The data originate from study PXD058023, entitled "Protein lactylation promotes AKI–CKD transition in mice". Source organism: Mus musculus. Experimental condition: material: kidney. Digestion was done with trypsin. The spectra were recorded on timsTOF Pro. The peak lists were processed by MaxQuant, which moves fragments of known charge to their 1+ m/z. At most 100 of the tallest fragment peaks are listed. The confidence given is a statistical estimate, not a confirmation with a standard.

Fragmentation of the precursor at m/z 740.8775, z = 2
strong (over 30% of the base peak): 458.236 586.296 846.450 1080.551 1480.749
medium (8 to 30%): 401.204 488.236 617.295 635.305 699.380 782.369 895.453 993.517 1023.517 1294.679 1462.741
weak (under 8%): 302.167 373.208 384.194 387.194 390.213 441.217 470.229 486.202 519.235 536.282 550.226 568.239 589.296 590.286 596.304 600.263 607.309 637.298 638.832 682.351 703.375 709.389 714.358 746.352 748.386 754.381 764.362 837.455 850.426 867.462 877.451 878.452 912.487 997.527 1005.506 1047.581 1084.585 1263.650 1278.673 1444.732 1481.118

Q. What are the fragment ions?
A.
m/z 373.208: a3
m/z 401.204: b3
m/z 458.236: y4
m/z 470.229: b4-H2O
m/z 488.236: b4
m/z 586.296: y5
m/z 589.296: b10²⁺
m/z 607.309: a5
m/z 617.295: b5-H2O
m/z 635.305: b5
m/z 682.351: y6-NH3
m/z 699.380: y6
m/z 754.381: a6
m/z 764.362: b6-H2O
m/z 782.369: b6
m/z 846.450: y7
m/z 867.462: a7
m/z 877.451: b7-H2O
m/z 895.453: b7
m/z 993.517: y8
m/z 1005.506: b8-H2O
m/z 1023.517: b8
m/z 1080.551: y9
m/z 1294.679: y10
m/z 1480.749: precursor

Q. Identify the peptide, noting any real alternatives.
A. GEK[hydroxyisobutyryl]SFFLQPGER
Conf.: 90%

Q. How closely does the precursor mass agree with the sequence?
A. Expected m/z 740.8752; deviation +3.1 ppm.